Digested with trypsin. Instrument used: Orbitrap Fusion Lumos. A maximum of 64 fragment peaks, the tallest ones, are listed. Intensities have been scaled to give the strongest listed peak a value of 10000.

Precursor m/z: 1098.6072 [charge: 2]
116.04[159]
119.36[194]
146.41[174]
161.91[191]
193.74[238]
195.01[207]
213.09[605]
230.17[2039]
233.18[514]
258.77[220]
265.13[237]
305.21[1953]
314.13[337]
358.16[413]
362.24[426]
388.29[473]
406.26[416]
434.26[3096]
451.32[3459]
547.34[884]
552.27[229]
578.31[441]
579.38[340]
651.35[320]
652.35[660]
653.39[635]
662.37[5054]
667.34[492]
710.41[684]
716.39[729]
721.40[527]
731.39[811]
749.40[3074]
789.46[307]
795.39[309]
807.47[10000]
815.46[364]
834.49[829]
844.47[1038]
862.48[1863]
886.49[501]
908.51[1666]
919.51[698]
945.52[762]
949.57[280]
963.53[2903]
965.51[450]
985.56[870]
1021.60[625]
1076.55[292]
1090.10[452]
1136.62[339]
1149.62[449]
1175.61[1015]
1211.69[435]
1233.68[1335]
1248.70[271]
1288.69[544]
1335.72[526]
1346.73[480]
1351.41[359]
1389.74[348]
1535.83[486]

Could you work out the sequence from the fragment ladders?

Precursor m/z 1098.6072, charge 2+, neutral mass 2195.200 Da.

y series (read from the C-terminus; start 19.018, water plus a proton):
y1 451.32: +432.30 = K(+304.21)
y 653.39: +202.07 = possibly A + M, or C + V, or D + S
y 710.41: +57.02 = G
y 807.47: +97.06 = P
y 908.51: +101.04 = T
y 1021.60: +113.09 = L/I
y 1136.62: +115.02 = D
y 1233.68: +97.06 = P
Subtract the last y ion from the whole peptide (MH+): 962.53 = a gap, left open

b series | from N-terminus | start H+ (1.007):
b1 434.26: +433.25 = E with the terminal +304.21
b2 547.34: +113.08 = L/I
b3 662.37: +115.03 = D
b4 749.40: +87.03 = S
b5 862.48: +113.08 = L/I
b6 963.53: +101.05 = T
b8 1175.61: +212.08 = possibly D + P
b9 1288.69: +113.08 = L/I
b10 1389.74: +101.05 = T

Reading, N- to C-terminus: (+304.21)-ELDSLTPDLTPG{202.07}K(+304.21) (unresolved stretches are given as masses). I and L are not distinguished.

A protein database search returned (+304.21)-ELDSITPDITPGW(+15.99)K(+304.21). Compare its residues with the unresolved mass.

202.07 = W(+15.99) (calculated 202.074)
Its calculated mass is 2195.197 Da, and the precursor gives 2195.200.

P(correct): 90%
Peak annotations:
m/z 213.09: PD internal
m/z 305.21: whole tag
m/z 314.13: TPD internal
m/z 406.26: a1
m/z 434.26: b1
m/z 451.32: y1
m/z 547.34: b2
m/z 653.39: y2
m/z 662.37: b3
m/z 710.41: y3
m/z 721.40: a4
m/z 731.39: b4-18
m/z 749.40: b4
m/z 789.46: y4-18
m/z 807.47: y4
m/z 834.49: a5
m/z 844.47: b5-18
m/z 862.48: b5
m/z 908.51: y5
m/z 945.52: b6-18
m/z 963.53: b6
m/z 1021.60: y6
m/z 1136.62: y7
m/z 1175.61: b8
m/z 1233.68: y8
m/z 1288.69: b9
m/z 1389.74: b10